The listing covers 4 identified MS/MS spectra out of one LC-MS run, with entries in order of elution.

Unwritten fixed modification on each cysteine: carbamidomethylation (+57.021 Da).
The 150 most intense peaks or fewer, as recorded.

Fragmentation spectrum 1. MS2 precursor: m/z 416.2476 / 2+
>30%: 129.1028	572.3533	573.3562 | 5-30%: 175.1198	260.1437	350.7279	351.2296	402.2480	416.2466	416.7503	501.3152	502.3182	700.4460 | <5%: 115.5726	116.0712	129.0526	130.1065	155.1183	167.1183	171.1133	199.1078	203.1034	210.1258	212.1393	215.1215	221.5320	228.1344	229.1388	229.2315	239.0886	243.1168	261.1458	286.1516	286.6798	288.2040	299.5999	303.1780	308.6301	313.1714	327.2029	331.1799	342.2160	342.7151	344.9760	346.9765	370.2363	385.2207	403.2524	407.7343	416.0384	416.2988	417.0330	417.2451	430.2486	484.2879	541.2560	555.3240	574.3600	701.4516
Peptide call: MKAVVQR
Match probability: 0.99
Runners-up: none in contention
Share of listed intensity explained: 76%
Assignments: 171.1133 [int. AV], 175.1198 [y1], 228.1344 [int. VQ], 229.1388 [int. VQ isotope], 243.1168 [b2-NH3], 260.1437 [b2], 261.1458 [b2 isotope], 286.1516 [y2-NH3], 286.6798 [y5^2], 303.1780 [y2], 313.1714 [b3-H2O], 327.2029 [int. VVQ], 331.1799 [b3], 342.2160 [y6-NH3^2], 342.7151 [y6-NH3^2 isotope], 350.7279 [y6^2], 351.2296 [y6^2 isotope], 385.2207 [y3-NH3], 402.2480 [y3], 403.2524 [y3 isotope], 407.7343 [precursor-NH3^2], 416.2466 [precursor^2], 416.7503 [precursor^2 isotope], 430.2486 [b4], 484.2879 [y4-NH3], 501.3152 [y4], 502.3182 [y4 isotope], 555.3240 [y5-NH3], 572.3533 [y5], 573.3562 [y5 isotope], 574.3600 [y5 2nd isotope], 700.4460 [y6], 701.4516 [y6 isotope]

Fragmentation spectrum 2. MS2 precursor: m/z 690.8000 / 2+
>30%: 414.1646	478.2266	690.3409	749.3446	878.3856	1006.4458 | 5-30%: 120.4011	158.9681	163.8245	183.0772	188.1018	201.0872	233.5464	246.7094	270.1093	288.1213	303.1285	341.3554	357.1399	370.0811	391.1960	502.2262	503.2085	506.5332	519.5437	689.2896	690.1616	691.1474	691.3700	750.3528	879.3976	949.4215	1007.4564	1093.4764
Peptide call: (+42.01)-SASSGAEGDVSSER
Match probability: 0.99
Runners-up: none in contention
Share of listed intensity explained: 71%
Assignments: 183.0772 [b2-H2O], 201.0872 [b2], 270.1093 [b3-H2O], 288.1213 [b3], 303.1285 [int. ASSG], 357.1399 [b4-H2O], 391.1960 [y3], 414.1646 [b5-H2O], 478.2266 [y4], 503.2085 [b6], 749.3446 [y7], 750.3528 [y7 isotope], 878.3856 [y8], 949.4215 [y9], 1006.4458 [y10], 1007.4564 [y10 isotope], 1093.4764 [y11]

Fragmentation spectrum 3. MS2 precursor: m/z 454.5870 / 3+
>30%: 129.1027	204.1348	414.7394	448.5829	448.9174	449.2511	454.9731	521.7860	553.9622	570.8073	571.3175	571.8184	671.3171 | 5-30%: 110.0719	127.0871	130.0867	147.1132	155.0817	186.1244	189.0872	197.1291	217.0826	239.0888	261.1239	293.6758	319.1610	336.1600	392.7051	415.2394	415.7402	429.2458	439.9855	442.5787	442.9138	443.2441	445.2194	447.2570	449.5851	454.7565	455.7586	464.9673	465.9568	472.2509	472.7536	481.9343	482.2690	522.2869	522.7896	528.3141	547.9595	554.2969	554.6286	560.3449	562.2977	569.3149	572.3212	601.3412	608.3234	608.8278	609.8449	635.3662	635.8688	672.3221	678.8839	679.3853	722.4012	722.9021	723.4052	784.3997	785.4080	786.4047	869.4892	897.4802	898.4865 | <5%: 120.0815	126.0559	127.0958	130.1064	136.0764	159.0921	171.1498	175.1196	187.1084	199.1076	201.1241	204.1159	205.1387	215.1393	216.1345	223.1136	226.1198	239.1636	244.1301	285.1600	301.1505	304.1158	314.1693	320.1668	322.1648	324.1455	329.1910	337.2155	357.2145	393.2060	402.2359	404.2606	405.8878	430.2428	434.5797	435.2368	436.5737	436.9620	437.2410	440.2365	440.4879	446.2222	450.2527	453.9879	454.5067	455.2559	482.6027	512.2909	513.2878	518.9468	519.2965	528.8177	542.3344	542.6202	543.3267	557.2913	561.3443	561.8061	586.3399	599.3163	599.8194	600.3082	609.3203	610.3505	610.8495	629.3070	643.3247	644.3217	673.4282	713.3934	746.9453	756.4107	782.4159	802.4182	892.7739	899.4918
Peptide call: (+42.01)-TYRPELIKDGK
Match probability: 0.99
Runners-up: none in contention
Share of listed intensity explained: 45%
Assignments: 129.1027 [y1-H2O], 130.0867 [y1-NH3], 130.1064 [y1-H2O isotope], 136.0764 [imm. Y], 147.1132 [y1], 186.1244 [y2-H2O], 187.1084 [y2-NH3], 204.1348 [y2], 205.1387 [y2 isotope], 223.1136 [b3-H2O^2], 301.1505 [y3-H2O], 319.1610 [y3], 320.1668 [y3 isotope], 336.1600 [b5-H2O^2], 337.2155 [y6^2], 357.2145 [int. IKD], 392.7051 [b6-H2O^2], 393.2060 [b6-H2O^2 isotope], 429.2458 [y4-H2O], 435.2368 [a3], 445.2194 [b3-H2O], 446.2222 [b3-H2O isotope], 447.2570 [y4], 448.5829 [precursor-H2O^3], 448.9174 [precursor-H2O^3 isotope], 449.2511 [precursor-H2O^3 2nd isotope], 449.5851 [precursor-H2O^3 3rd isotope], 513.2878 [b8-H2O^2], 528.3141 [y9^2], 528.8177 [y9^2 isotope], 542.3344 [y5-H2O], 560.3449 [y5], 561.3443 [y5 isotope], 570.8073 [b9-H2O^2], 599.3163 [b10-H2O^2], 599.8194 [b10-NH3^2], 601.3412 [y10-NH3^2], 608.3234 [b10^2], 608.8278 [b10^2 isotope], 609.8449 [y10^2], 610.3505 [y10^2 isotope], 610.8495 [y10^2 2nd isotope], 671.3171 [b5-H2O], 672.3221 [b5-H2O isotope], 673.4282 [y6], 784.3997 [b6-H2O], 785.4080 [b6-H2O isotope], 786.4047 [b6-H2O 2nd isotope], 802.4182 [b6], 897.4802 [b7-H2O], 898.4865 [b7-H2O isotope], 899.4918 [b7-H2O 2nd isotope]

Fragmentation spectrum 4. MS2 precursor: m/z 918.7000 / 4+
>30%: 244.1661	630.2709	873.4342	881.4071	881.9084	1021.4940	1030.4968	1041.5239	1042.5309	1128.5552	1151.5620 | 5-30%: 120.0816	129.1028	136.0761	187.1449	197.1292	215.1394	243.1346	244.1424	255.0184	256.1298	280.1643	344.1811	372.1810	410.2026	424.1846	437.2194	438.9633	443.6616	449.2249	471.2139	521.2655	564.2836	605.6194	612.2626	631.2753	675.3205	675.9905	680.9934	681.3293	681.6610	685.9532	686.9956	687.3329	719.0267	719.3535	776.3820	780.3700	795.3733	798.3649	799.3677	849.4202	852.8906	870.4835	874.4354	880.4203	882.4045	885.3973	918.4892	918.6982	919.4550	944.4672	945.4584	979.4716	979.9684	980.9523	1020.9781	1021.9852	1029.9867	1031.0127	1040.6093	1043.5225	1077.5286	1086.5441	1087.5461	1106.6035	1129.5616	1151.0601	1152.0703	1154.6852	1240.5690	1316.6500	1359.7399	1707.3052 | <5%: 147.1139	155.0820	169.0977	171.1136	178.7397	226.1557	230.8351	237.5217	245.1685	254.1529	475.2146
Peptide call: DGKFGAYMQVHIQNDGPVTIELESPAPGTATSDPK at M+1
Match probability: 0.90
Runners-up: none in contention
Share of listed intensity explained: 62%
Assignments: 120.0816 [imm. F], 129.1028 [y1-H2O], 136.0761 [imm. Y], 147.1139 [y1], 155.0820 [int. GP], 169.0977 [int. PA], 187.1449 [int. TI-CO], 197.1292 [int. PV], 215.1394 [int. TI], 226.1557 [y2-H2O], 243.1346 [int. IE], 244.1661 [y2], 245.1685 [y2 isotope], 254.1529 [int. GPV], 256.1298 [int. SPA], 344.1811 [int. TIE], 437.2194 [y9^2], 521.2655 [y11^2], 686.9956 [b19^3], 687.3329 [b19^3 isotope], 776.3820 [y8], 795.3733 [b14^2], 852.8906 [b15^2], 873.4342 [y9], 874.4354 [y9 isotope], 881.4071 [b16^2], 881.9084 [b16^2 isotope], 882.4045 [b16^2 2nd isotope], 944.4672 [y10], 979.4716 [b18^2], 979.9684 [b18^2 isotope], 1020.9781 [b19-H2O^2], 1029.9867 [b19^2], 1030.4968 [b19^2 isotope], 1041.5239 [y11], 1042.5309 [y11 isotope], 1077.5286 [b20-H2O^2], 1086.5441 [b20^2], 1128.5552 [y12], 1129.5616 [y12 isotope], 1151.0601 [b21^2], 1151.5620 [b21^2 isotope], 1152.0703 [b21^2 2nd isotope], 1240.5690 [y13-NH3]

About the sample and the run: organism=Homo sapiens. The peptides result from digestion with trypsin. Fragmentation by HCD.